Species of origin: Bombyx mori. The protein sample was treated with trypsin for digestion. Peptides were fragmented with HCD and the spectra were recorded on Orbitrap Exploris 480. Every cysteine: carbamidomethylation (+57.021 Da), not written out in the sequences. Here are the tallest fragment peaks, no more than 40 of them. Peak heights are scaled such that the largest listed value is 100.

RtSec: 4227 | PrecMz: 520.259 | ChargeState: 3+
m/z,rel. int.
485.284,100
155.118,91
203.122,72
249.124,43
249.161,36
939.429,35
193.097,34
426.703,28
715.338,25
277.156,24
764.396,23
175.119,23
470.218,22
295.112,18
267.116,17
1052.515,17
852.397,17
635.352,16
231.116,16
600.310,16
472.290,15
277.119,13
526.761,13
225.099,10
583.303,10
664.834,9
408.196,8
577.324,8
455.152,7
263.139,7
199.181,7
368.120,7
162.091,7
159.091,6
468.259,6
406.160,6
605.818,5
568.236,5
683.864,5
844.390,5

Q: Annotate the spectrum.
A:
| m/z | ion |
|---|---|
| 175.119 | y(1) |
| 203.122 | a(2) |
| 225.099 | internal-SH |
| 231.116 | b(2) |
| 249.161 | internal-YL-CO |
| 267.116 | internal-MY-CO |
| 277.156 | internal-YL |
| 295.112 | internal-MY |
| 368.120 | internal-HDD |
| 408.196 | internal-MYL |
| 426.703 | y(7)++ |
| 455.152 | internal-SHDD |
| 468.259 | y(4)-NH3 |
| 470.218 | y(8)++ |
| 485.284 | y(4) |
| 526.761 | y(9)++ |
| 583.303 | y(10)++ |
| 600.310 | y(5) |
| 664.834 | y(11)++ |
| 715.338 | y(6) |
| 852.397 | y(7) |
| 939.429 | y(8) |
| 1052.515 | y(9) |

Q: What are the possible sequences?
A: VMYLLSHDDPNVR
Match confidence: 99%

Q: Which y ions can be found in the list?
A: y1, y4, y5, y6, y7, y8, y9, y10 and y11.